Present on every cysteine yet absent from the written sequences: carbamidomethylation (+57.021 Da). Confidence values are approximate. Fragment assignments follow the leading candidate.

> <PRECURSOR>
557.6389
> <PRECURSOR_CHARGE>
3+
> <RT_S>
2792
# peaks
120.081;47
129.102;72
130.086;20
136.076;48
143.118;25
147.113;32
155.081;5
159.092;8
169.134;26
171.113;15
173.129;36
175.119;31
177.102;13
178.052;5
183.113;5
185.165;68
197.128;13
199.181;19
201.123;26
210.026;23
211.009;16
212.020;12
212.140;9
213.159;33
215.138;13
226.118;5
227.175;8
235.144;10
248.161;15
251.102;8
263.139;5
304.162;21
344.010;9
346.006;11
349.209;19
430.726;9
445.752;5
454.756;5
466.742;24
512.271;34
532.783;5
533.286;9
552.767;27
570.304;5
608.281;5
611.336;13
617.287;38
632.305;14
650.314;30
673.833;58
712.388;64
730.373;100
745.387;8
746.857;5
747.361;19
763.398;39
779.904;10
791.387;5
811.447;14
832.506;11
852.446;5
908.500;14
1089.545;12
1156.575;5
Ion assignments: {"147.113": "y1 +K", "248.161": "y2 +T", "349.209": "y3 +T", "512.271": "y4 +Y", "611.336": "y5 +V", "712.388": "y6 +T", "811.447": "y7 +V", "908.500": "y8 +P", "454.756": "y8^2", "650.314": "b6", "763.398": "b7 +I", "430.726": "b8^2 +P", "129.102": "y1-H2O", "130.086": "y1-NH3", "445.752": "y8-H2O^2", "632.305": "b6-H2O", "745.387": "b7-H2O", "120.081": "Imm-F", "136.076": "Imm-Y"}
Top candidate: GSTFKEIPVTVYTTK
Match confidence: 99%
PTMs: none
Elemental formula: C77H123N17O24
Precursor error: +1.3 ppm
Explained intensity: 38%
Cleavages seen: 9 of 14
Protein match: Periostin (POSTN, Q15063)
Position in protein: 658-672
Order taken from the database: G1-E6

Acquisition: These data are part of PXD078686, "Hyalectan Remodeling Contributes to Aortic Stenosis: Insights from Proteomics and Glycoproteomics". Sample: Homo sapiens. Human aortic valve leaflets from heart transplant donors (controls) and from patients with calcific aortic valve disease, the latter split into noncalcified and calcified regions, were profiled by extracellular matrix proteomics to study hyalectan remodelling. This dataset holds the guanidine hydrochloride (core matrisome) extracts. Experimental condition: material: aortic valve leaflet; extract: 4 M guanidine hydrochloride extract (core matrisome), deglycosylated. Protein cleavage by trypsin. Peptides were fragmented with HCD and the spectra were recorded on Q Exactive HF.